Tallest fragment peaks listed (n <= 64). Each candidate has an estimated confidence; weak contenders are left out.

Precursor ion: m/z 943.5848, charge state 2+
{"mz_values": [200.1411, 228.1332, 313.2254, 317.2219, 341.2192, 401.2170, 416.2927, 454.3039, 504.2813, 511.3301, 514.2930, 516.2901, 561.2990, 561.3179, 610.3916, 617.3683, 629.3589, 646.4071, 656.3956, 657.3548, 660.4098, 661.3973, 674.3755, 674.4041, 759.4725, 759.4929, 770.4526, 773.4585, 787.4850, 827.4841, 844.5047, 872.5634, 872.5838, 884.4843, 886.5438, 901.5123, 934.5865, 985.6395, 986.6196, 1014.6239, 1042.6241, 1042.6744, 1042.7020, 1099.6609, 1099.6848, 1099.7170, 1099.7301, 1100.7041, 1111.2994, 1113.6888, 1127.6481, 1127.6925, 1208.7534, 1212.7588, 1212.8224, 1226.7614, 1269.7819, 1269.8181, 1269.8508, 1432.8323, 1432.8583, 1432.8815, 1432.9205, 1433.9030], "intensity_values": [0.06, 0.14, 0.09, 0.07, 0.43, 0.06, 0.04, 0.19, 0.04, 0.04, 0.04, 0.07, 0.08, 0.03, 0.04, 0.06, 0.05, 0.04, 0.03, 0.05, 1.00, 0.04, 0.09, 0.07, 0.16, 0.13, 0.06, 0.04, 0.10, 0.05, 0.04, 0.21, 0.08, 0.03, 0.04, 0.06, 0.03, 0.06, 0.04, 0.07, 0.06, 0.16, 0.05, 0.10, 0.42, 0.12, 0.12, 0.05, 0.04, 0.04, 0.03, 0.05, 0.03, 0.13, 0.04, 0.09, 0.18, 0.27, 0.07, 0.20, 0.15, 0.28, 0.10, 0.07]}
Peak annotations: 317.2219 -> y3, 416.2927 -> y4, 660.4098 -> y6, 759.4725 -> y7, 872.5634 -> y8, 985.6395 -> y9, 1042.6744 -> y10, 1099.6848 -> y11, 1212.7588 -> y12, 1269.7819 -> y13, 1432.8583 -> y14, 773.4585 -> y15++, 886.5438 -> y17++, 228.1332 -> b2, 341.2192 -> b3, 454.3039 -> b4, 617.3683 -> b5, 674.3755 -> b6, 787.4850 -> b7, 844.5047 -> b8, 901.5123 -> b9, 1127.6925 -> b11, 1226.7614 -> b12, 657.3548 -> b6-NH3, 770.4526 -> b7-NH3, 884.4843 -> b9-NH3, 1208.7534 -> b12-H2O, 200.1411 -> a2, 313.2254 -> a3, 934.5865 -> precursor-H2O++, 401.2170 -> internal PFVG
Possible sequences:
1. NLLIYGLGGILVPFVGIK [99%]
Mods: none
Elemental formula: C93H152N20O21
Explained intensity: 63%
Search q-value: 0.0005

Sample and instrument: Proteins were subjected to digestion with trypsin. Instrument of acquisition: Q Exactive HF.